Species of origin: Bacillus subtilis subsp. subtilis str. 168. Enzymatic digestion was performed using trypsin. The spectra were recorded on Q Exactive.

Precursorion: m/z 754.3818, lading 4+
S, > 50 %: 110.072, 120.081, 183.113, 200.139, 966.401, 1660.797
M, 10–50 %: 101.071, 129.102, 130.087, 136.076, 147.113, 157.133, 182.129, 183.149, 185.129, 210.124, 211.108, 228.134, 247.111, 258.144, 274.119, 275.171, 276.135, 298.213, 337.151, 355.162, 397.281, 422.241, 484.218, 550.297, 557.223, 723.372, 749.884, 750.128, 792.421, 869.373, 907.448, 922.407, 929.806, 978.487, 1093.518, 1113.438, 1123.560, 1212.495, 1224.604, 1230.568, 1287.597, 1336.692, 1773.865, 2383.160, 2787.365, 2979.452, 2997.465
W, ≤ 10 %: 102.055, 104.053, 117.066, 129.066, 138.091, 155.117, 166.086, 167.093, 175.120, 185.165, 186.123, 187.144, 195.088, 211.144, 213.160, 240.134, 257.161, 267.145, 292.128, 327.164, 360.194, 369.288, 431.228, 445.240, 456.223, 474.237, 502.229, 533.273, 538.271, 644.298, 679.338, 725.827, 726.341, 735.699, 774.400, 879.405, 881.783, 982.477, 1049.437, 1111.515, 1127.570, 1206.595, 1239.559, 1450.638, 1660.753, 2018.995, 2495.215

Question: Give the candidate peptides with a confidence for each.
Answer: {"QVGSFLGKGEHTLPIYGHDADIEQFQK": "99%"}

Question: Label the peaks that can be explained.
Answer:
101.071 a1
102.055 Imm-E
110.072 Imm-H
120.081 Imm-F
129.102 y1-H2O
130.087 y1-NH3
136.076 Imm-Y
138.091 y2²⁺
147.113 y1
167.093 int. GH-CO
183.149 int. LP-CO
186.123 int. GK
195.088 int. GH
200.139 a2
210.124 b2-H2O
211.108 b2-NH3
211.144 int. LP
228.134 b2
257.161 a3
258.144 y2-NH3
267.145 b3-H2O
274.119 int. GSF-H2O
275.171 y2
276.135 int. QF
292.128 int. GSF
355.162 b4-NH3
422.241 y3
431.228 int. PIYG
484.218 y12³⁺
502.229 b5-NH3
533.273 y4-NH3
550.297 y4
644.298 y11²⁺
679.338 y5
725.827 y12²⁺
749.884 prec-H2O⁴⁺
750.128 prec-NH3⁴⁺
774.400 y6-H2O
792.421 y6
881.783 y23³⁺
907.448 y7
929.806 y25³⁺
978.487 y8
1093.518 y9
1123.560 b11-NH3
1224.604 b12-NH3
1230.568 y10
1287.597 y11
1336.692 b13-H2O
1450.638 y12
1660.797 y14
1773.865 y15
2018.995 b19-H2O
2383.160 y21
2787.365 y25

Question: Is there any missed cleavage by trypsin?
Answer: The count is 1, after K8.

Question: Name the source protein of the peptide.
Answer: Probable metallo-hydrolase YhfI (yhfI, O07607), residues 76 to 102.

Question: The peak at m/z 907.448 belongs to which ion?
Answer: That's y7 at m/z 907.448, in other words the last 7 residues (DIEQFQK), charge 1+.

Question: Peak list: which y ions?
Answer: y1, y2, y3, y4, y5, y6, y7, y8, y9, y10, y11, y12, y14, y15, y21, y23 and y25.